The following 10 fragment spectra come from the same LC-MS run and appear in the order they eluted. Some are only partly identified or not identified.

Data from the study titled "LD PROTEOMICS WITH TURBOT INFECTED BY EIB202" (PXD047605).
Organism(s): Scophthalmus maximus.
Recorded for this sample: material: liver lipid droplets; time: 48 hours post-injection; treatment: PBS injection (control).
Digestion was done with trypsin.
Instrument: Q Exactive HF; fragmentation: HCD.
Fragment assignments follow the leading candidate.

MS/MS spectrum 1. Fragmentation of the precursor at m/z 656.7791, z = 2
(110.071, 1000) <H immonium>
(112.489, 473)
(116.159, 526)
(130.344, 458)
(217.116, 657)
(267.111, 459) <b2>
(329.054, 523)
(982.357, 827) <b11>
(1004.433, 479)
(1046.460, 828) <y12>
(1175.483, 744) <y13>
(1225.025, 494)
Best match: HEEGGEGGGGDGVR - tentative, 60%

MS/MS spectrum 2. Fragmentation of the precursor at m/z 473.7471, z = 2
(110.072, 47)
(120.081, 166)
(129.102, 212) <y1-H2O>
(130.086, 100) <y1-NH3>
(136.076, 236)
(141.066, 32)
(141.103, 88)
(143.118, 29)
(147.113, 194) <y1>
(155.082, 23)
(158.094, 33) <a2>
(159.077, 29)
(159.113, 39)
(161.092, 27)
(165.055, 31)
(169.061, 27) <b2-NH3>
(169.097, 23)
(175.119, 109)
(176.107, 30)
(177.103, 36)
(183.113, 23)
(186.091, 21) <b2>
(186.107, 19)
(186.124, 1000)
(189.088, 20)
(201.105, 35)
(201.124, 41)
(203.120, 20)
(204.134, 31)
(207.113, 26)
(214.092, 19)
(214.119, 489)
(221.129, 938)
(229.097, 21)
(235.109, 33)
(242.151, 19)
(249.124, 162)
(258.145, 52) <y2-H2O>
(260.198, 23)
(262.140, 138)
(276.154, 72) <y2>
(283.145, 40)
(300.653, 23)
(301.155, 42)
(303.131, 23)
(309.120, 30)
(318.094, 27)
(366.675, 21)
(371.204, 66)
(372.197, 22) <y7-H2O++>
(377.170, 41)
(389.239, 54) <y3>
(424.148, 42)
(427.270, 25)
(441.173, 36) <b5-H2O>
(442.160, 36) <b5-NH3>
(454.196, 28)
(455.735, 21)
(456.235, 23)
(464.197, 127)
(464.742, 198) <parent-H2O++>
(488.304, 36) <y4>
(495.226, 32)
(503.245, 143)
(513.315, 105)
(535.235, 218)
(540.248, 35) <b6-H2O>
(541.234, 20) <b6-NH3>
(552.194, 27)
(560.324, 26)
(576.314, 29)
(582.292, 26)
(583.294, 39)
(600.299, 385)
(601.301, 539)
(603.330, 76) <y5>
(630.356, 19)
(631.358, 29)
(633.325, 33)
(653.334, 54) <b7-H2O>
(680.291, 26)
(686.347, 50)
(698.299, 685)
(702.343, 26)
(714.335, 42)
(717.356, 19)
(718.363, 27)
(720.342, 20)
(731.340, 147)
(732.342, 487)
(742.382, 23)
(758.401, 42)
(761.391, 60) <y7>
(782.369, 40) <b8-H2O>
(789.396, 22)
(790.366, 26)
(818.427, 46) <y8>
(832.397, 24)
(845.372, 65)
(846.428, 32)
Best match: QGGTDVLEK - fairly confident, 90%
Formula: C39H67N11O16
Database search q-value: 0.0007

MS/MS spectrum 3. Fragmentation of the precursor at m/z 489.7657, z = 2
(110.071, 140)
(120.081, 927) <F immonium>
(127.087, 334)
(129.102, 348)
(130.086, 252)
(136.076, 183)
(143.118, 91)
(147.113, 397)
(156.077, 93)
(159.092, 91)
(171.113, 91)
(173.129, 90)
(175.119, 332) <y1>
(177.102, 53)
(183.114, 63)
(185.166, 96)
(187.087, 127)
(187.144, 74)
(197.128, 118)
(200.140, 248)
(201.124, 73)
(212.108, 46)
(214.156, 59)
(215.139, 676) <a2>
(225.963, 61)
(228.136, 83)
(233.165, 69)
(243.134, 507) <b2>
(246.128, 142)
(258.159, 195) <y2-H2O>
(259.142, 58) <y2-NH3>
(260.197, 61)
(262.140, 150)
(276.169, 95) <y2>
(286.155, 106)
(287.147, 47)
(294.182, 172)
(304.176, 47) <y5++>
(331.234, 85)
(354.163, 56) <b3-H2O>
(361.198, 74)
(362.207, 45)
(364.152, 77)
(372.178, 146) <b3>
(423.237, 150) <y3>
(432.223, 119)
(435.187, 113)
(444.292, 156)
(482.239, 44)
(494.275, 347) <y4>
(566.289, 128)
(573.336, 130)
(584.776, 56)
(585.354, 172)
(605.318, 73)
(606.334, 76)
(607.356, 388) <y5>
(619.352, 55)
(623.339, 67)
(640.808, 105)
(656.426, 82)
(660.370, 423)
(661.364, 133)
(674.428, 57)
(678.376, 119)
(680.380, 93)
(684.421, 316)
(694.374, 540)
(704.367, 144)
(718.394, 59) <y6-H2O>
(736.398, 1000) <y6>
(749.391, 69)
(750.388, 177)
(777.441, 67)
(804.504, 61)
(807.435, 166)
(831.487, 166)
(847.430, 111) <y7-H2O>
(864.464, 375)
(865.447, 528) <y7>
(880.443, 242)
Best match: LEELAFTR - confident, 99%
Formula: C44H71N11O14
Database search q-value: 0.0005
Likely also present: LGFSEAVVR, charge 2, m/z 489.27; its peaks: b2 171.113, y4 444.292, y5 573.336, y6 660.370, b7 704.367, y7 807.435, y8 864.464

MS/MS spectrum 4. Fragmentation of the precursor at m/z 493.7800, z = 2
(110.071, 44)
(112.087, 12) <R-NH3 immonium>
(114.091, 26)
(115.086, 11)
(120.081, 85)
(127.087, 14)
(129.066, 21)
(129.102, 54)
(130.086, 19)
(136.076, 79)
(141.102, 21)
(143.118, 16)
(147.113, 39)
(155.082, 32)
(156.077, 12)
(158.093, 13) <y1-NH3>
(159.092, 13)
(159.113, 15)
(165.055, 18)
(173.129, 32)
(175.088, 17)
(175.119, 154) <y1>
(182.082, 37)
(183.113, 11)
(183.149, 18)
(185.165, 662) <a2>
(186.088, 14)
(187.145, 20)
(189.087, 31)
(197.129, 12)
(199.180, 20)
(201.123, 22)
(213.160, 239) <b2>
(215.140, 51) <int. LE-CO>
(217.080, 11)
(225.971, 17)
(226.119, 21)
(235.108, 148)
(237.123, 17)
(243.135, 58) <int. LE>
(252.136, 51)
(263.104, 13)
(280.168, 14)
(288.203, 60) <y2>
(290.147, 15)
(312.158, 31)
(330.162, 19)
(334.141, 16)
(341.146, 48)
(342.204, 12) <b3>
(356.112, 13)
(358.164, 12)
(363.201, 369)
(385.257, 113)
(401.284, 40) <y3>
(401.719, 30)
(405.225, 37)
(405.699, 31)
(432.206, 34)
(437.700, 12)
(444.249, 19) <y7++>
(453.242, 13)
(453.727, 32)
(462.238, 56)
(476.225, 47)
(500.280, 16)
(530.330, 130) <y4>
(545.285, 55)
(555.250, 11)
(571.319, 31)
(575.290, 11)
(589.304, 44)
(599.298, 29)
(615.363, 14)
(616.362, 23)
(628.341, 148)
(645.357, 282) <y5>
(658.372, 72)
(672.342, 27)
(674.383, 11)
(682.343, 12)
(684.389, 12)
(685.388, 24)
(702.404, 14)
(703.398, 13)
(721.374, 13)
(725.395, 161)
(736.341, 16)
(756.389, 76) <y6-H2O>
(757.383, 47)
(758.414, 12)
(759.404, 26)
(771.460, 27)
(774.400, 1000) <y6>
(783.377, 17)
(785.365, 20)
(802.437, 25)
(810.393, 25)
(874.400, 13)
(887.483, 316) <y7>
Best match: VLEDELLR - confident, 99%
Formula: C43H75N11O15
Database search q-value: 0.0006
Likely also present: DFPGADPLR, charge 2, m/z 494.25; its peaks: b2 263.104, y3 385.257, y4 500.280, y5 571.319, y6 628.341, y7 725.395

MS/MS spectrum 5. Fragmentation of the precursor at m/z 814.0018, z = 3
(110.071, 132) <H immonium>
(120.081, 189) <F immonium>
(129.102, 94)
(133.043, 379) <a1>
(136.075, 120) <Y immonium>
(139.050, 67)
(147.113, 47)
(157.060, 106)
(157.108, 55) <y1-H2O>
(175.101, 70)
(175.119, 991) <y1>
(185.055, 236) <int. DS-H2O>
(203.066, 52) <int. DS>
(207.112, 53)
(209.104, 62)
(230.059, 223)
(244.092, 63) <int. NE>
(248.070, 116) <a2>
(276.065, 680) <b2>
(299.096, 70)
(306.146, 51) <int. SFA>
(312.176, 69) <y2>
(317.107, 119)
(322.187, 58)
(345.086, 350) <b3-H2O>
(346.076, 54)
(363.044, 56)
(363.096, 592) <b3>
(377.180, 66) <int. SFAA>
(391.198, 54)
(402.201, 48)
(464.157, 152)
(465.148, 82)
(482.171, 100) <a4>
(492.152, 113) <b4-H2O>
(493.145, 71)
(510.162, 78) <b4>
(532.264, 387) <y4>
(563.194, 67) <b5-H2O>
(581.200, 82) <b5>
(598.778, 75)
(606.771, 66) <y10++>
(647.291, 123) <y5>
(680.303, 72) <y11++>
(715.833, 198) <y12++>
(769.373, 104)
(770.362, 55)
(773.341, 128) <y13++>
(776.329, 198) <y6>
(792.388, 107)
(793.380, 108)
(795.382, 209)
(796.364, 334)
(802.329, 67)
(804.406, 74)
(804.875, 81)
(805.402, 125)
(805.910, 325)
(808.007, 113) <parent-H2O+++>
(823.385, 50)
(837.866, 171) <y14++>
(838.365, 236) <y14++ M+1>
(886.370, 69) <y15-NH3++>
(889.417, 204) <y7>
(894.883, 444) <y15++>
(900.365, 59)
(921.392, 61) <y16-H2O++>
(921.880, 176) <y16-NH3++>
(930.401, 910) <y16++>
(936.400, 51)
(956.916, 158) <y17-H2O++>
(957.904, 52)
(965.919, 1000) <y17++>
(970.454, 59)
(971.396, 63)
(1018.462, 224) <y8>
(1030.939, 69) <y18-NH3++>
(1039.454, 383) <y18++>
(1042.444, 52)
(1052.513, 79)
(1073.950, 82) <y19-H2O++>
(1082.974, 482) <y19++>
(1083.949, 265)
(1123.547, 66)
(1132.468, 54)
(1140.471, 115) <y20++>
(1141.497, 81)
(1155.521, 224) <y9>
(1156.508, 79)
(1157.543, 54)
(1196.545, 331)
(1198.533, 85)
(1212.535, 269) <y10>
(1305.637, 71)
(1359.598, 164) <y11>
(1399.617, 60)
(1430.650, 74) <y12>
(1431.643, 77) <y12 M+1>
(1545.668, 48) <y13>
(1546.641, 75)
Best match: C[Carbamidomethyl]DSFAANEDAFGHEIEDGYHR - confident, 99%
Formula: C103H142N30O38S
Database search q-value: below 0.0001

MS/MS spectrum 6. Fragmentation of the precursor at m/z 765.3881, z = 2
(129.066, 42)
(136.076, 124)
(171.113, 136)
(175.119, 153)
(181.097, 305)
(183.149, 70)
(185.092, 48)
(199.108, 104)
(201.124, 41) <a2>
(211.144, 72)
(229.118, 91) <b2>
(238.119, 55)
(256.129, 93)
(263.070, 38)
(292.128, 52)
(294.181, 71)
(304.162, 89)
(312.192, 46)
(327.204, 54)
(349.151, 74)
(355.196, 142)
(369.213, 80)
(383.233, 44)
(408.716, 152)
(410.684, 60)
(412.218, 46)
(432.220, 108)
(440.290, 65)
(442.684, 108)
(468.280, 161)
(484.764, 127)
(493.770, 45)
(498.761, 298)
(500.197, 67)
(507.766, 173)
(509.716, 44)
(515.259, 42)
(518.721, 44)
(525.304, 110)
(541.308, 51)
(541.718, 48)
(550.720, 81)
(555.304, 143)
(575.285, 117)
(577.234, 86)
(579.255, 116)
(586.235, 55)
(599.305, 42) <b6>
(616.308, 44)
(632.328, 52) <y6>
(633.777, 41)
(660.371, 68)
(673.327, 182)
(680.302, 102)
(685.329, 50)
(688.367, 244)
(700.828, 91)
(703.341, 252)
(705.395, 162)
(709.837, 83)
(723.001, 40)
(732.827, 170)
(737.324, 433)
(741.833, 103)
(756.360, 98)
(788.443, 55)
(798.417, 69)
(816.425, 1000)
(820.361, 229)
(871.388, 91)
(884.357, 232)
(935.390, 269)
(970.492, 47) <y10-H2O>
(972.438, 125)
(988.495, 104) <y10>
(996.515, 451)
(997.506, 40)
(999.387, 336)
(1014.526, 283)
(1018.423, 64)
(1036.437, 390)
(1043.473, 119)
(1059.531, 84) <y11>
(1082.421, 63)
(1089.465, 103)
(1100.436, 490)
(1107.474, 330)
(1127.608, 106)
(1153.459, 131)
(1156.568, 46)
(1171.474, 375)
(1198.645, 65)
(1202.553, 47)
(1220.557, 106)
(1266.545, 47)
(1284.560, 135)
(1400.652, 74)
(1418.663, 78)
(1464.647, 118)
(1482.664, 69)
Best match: VELEAGGLEDGALEK - fairly confident, 90%
Formula: C65H108N16O26
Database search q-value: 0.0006

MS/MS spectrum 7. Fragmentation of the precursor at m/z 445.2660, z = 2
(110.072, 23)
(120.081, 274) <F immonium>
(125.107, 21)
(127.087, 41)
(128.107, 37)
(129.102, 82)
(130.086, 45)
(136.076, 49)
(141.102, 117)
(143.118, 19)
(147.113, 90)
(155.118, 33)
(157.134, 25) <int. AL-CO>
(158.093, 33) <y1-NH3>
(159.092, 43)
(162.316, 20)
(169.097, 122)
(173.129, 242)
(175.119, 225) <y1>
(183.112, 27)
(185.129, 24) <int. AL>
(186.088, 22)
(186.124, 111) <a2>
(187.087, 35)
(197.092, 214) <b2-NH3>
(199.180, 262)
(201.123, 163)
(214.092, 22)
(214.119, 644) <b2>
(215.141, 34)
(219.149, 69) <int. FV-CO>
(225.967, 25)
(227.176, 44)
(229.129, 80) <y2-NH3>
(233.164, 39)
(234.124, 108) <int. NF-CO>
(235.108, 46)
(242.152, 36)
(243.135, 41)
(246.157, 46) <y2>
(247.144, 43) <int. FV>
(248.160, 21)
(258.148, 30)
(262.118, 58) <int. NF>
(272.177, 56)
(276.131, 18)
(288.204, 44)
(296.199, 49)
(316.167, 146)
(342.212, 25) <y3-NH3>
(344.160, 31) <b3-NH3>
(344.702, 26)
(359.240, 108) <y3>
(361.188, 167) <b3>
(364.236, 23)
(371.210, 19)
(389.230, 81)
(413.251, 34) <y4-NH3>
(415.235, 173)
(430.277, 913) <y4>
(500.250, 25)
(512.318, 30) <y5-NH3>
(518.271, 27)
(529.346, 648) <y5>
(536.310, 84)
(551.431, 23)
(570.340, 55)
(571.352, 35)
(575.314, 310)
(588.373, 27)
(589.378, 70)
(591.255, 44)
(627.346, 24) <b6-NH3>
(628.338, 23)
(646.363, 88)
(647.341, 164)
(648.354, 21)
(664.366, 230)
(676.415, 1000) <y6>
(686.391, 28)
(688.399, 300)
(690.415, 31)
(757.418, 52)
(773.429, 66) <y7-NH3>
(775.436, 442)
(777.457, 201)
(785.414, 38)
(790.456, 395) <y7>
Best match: VNFVALAR - confident, 99%
Formula: C41H68N12O10
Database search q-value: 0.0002
Protein match: NADH dehydrogenase [ubiquinone] 1 beta subcomplex subunit 1 (NDUFB1, A0A2U9CWK1)

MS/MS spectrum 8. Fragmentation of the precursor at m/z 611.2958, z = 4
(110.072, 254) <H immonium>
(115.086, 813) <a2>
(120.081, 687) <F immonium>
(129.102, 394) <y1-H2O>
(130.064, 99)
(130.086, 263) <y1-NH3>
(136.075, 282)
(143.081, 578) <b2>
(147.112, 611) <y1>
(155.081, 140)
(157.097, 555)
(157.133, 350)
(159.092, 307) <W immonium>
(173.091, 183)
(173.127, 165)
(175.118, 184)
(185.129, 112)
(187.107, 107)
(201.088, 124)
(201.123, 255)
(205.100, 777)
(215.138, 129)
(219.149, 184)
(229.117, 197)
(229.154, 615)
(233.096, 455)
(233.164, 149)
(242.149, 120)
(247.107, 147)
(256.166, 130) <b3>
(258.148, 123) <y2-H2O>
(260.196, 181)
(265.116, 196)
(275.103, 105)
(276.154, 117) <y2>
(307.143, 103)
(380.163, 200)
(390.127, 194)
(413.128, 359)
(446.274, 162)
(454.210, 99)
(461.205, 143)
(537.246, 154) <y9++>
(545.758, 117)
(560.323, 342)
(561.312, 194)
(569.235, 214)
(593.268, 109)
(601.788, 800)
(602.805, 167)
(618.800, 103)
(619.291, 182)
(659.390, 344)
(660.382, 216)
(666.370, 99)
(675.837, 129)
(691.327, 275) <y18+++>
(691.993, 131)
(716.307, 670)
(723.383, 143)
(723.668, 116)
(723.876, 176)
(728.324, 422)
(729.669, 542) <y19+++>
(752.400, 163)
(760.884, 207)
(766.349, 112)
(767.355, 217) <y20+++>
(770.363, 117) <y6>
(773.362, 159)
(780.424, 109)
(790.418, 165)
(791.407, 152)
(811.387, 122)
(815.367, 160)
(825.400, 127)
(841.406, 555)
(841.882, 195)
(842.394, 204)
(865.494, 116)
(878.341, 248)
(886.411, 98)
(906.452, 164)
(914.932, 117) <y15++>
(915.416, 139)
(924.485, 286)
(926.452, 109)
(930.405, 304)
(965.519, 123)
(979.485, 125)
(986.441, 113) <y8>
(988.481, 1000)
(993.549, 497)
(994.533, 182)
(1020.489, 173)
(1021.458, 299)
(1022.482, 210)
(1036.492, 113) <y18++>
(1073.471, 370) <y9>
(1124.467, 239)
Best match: AALDSGVFHSVWVSTDHDEIEK - fairly confident, 90%
Formula: C108H160N28O37
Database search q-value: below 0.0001

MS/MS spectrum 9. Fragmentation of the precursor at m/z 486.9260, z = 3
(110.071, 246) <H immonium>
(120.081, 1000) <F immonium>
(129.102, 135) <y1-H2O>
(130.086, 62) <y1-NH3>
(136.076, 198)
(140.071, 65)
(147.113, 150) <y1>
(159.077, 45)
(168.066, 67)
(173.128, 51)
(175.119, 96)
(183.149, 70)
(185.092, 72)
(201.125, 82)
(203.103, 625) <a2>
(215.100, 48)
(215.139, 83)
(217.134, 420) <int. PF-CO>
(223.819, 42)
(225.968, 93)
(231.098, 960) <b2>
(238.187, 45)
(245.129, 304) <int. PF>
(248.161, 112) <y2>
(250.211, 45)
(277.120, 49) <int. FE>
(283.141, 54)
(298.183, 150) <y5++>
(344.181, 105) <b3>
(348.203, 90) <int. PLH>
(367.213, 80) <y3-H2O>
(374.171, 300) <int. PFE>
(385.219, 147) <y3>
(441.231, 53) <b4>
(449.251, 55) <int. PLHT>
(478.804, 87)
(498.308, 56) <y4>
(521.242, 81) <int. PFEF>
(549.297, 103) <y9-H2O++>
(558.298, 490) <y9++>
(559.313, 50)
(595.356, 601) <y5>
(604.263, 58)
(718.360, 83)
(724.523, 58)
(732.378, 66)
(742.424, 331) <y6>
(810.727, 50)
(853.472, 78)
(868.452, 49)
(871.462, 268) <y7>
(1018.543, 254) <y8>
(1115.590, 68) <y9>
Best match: TEIPFEFPLHTK - confident, 99%
Formula: C70H103N15O19
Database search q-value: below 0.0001

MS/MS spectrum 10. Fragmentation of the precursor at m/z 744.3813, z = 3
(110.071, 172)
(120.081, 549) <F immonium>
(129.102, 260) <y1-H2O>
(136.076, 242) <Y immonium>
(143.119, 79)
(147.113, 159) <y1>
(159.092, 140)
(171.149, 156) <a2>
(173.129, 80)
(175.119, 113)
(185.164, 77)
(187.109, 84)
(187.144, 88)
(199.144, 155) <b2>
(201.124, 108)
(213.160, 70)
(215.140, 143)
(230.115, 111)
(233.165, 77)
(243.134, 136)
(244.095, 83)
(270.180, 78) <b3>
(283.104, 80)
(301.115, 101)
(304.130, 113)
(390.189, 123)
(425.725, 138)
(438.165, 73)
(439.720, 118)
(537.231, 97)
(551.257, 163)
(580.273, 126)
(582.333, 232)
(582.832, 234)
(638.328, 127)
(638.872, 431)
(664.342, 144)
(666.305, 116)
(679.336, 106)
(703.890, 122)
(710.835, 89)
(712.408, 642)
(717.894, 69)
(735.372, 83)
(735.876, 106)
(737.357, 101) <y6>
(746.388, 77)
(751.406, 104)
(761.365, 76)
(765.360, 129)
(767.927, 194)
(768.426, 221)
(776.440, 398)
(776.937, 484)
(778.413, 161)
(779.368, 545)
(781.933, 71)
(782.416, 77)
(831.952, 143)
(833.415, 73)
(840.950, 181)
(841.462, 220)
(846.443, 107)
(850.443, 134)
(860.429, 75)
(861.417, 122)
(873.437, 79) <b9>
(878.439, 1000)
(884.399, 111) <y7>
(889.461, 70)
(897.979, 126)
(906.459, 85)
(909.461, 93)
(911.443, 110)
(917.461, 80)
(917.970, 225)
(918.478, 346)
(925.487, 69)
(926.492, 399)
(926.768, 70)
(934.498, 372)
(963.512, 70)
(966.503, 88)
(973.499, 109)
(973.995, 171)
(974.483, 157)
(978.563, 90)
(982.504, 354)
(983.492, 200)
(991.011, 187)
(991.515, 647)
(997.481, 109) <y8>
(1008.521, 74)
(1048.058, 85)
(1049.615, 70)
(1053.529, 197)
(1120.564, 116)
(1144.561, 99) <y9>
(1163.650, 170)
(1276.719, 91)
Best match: VVAAQVASM[Oxidation]ITFLM[Oxidation]ANYNQK - fairly confident, 90%
Formula: C98H159N25O30S2
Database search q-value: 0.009